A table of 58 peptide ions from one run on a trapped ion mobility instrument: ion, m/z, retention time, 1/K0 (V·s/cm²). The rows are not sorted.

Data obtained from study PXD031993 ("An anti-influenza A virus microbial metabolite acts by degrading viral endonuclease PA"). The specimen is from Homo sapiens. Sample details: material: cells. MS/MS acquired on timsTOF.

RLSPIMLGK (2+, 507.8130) RT 30.9 min; 1/K0 = 0.898
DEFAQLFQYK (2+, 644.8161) RT 65.8 min; 1/K0 = 0.950
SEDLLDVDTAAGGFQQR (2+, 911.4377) RT 53.5 min; 1/K0 = 1.107
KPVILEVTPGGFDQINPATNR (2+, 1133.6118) RT 57.7 min; 1/K0 = 1.269
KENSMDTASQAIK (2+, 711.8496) RT 10.6 min; 1/K0 = 0.997
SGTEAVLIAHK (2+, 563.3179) RT 17.1 min; 1/K0 = 0.932
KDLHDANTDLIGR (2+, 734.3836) RT 16.6 min; 1/K0 = 1.034
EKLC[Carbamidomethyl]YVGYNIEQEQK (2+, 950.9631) RT 33.0 min; 1/K0 = 1.137
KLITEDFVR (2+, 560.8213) RT 34.2 min; 1/K0 = 0.908
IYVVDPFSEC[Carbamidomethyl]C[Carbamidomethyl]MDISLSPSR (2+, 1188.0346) RT 80.0 min; 1/K0 = 1.292
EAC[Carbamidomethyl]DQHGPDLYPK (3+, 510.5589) RT 17.3 min; 1/K0 = 0.813
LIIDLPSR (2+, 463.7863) RT 50.4 min; 1/K0 = 0.837
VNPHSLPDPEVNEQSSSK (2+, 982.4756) RT 21.5 min; 1/K0 = 1.139
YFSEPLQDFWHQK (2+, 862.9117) RT 60.3 min; 1/K0 = 1.127
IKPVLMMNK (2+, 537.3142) RT 27.5 min; 1/K0 = 0.882
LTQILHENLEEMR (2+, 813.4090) RT 40.2 min; 1/K0 = 1.083
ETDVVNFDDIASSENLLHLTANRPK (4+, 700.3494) RT 68.8 min; 1/K0 = 0.913
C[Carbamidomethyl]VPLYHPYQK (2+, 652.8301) RT 22.1 min; 1/K0 = 0.977
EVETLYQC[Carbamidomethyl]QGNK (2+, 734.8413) RT 19.6 min; 1/K0 = 0.990
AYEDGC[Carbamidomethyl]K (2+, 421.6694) RT 6.7 min; 1/K0 = 0.774
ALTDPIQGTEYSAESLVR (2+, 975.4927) RT 60.5 min; 1/K0 = 1.158
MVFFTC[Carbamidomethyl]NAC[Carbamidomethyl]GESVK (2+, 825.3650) RT 47.7 min; 1/K0 = 1.082
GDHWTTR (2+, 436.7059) RT 7.4 min; 1/K0 = 0.797
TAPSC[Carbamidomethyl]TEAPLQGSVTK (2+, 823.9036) RT 22.7 min; 1/K0 = 1.062
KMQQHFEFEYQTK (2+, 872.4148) RT 24.4 min; 1/K0 = 1.107
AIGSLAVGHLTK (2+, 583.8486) RT 30.8 min; 1/K0 = 0.977
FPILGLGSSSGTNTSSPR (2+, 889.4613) RT 56.1 min; 1/K0 = 1.113
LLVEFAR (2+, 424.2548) RT 44.4 min; 1/K0 = 0.806
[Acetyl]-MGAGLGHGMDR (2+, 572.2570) RT 14.1 min; 1/K0 = 0.914
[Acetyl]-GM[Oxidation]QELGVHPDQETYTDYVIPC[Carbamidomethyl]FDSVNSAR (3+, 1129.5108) RT 67.8 min; 1/K0 = 1.096
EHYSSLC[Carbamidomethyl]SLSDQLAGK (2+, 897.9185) RT 40.7 min; 1/K0 = 1.101
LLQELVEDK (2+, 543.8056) RT 39.2 min; 1/K0 = 0.902
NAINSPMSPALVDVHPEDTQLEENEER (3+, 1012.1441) RT 53.0 min; 1/K0 = 1.063
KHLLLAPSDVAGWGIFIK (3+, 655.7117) RT 72.3 min; 1/K0 = 0.902
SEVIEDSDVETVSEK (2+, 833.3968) RT 27.9 min; 1/K0 = 1.062
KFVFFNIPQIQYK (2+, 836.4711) RT 71.6 min; 1/K0 = 1.128
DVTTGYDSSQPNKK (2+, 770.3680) RT 8.3 min; 1/K0 = 1.052
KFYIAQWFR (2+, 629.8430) RT 60.1 min; 1/K0 = 0.973
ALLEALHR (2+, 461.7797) RT 28.5 min; 1/K0 = 0.837
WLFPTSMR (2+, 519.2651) RT 62.4 min; 1/K0 = 0.868
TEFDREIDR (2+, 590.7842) RT 16.1 min; 1/K0 = 0.909
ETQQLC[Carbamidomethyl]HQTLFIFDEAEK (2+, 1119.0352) RT 58.8 min; 1/K0 = 1.249
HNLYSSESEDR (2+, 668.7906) RT 7.9 min; 1/K0 = 0.964
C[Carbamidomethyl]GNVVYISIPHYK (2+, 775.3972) RT 45.6 min; 1/K0 = 1.090
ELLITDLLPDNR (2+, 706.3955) RT 77.8 min; 1/K0 = 1.025
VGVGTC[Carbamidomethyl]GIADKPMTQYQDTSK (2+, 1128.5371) RT 29.9 min; 1/K0 = 1.245
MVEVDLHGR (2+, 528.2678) RT 21.4 min; 1/K0 = 0.870
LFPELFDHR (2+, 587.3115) RT 54.2 min; 1/K0 = 0.924
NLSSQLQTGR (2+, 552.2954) RT 16.8 min; 1/K0 = 0.866
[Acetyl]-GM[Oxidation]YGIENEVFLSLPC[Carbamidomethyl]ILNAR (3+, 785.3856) RT 86.3 min; 1/K0 = 0.923
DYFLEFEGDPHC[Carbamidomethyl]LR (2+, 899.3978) RT 58.6 min; 1/K0 = 1.167
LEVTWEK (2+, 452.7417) RT 32.5 min; 1/K0 = 0.797
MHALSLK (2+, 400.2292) RT 16.4 min; 1/K0 = 0.779
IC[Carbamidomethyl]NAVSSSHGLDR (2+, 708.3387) RT 11.2 min; 1/K0 = 1.005
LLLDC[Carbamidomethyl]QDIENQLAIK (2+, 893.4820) RT 68.8 min; 1/K0 = 1.129
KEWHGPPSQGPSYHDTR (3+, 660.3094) RT 8.9 min; 1/K0 = 0.836
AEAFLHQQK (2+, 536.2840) RT 10.8 min; 1/K0 = 0.889
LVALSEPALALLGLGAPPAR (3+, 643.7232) RT 87.7 min; 1/K0 = 0.965